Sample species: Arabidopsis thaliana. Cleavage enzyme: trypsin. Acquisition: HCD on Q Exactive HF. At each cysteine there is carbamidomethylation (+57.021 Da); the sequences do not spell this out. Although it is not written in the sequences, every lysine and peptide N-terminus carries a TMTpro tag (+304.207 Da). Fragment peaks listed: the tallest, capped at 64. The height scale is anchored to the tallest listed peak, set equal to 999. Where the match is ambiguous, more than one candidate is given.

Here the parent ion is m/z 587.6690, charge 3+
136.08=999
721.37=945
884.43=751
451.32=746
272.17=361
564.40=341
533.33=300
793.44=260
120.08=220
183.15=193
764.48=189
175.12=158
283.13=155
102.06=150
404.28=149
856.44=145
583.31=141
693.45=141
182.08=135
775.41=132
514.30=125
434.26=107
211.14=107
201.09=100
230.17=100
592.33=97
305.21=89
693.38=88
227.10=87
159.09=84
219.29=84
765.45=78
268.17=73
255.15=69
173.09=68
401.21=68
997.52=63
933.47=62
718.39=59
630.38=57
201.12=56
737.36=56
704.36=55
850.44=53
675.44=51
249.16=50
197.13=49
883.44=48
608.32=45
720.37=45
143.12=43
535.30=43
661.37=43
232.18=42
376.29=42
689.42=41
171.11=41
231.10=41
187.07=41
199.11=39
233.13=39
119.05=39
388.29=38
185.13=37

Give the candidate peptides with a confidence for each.
ETGEYIAELK (prob. 99%)

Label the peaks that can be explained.
immonium Y at 136.08; b4 at 721.37; b5 at 884.43; y1 at 451.32; y2 at 564.40; y4 at 764.48; immonium E at 102.06; a5 at 856.44; y3 at 693.45; b1 at 434.26; AE internal at 201.09; b3 at 592.33; intact tag at 305.21; a4 at 693.38; AE-CO internal at 173.09; b6 at 997.52; y3-H2O at 675.44; b2 at 535.30; GE internal at 187.07; IA internal at 185.13

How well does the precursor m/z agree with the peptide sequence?
Calc. m/z 587.6690, error -0.1 ppm.